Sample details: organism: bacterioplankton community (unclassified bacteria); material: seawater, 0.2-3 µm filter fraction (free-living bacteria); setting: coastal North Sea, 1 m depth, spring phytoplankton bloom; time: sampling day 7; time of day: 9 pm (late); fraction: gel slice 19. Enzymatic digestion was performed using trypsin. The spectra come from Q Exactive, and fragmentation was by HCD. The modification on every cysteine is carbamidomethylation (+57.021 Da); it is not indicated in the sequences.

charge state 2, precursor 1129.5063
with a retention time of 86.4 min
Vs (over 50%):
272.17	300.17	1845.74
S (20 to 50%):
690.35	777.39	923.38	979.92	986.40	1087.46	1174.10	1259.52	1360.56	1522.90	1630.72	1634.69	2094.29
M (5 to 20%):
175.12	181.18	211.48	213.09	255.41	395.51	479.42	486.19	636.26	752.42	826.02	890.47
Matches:
1) WLIPDSADTTATSTNCAYDR (0.90)
Formula: C95H144N26O36S
Precursor mass error: +1.0 ppm
Bond coverage: 7 of 19
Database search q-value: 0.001
Peptide ends: one end was not made by the enzyme
Order taken from the database: W1-L2, P4-D8, T10-A11, S13-D19
What each peak is: 175.12 (y1) | 213.09 (PD internal) | 272.17 (a2) | 300.17 (b2) | 923.38 (y17^2+) | 979.92 (y18^2+) | 986.40 (y8) | 1087.46 (y9) | 1259.52 (y11) | 1360.56 (y12) | 1845.74 (y17)